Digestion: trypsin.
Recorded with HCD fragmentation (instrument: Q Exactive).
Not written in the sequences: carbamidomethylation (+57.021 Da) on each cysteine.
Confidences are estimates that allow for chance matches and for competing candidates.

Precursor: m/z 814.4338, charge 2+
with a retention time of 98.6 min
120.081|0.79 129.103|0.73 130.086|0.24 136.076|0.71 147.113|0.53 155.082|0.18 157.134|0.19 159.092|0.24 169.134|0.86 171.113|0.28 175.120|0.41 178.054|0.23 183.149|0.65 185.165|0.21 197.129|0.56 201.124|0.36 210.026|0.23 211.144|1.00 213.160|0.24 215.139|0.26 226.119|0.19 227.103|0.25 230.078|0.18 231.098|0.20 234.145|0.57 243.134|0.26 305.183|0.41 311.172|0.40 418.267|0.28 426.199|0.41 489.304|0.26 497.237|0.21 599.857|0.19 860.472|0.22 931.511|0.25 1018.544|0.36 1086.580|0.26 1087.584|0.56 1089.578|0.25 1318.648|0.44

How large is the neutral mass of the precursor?
Evaluating 2 × (m/z − 1.00728) gives 1626.853 Da.

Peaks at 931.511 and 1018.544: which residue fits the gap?
For a gap of 87.033, the match is serine (S), with residue mass 87.032.

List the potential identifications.
1. LPVNDASALEEALASK (99%)

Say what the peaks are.
ion	m/z
y1-18	129.103
y1-17	130.086
y1	147.113
a2	183.149
b2	211.144
y2	234.145
y3	305.183
int(PVN)	311.172
y4	418.267
int(PVND)	426.199
y5	489.304
int(PVNDA)	497.237
y8	860.472
y9	931.511
y10	1018.544
y11	1089.578
y13	1318.648

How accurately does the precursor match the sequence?
m/z (calc) = 814.4305; error = +4.0 ppm.

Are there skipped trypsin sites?
There are none.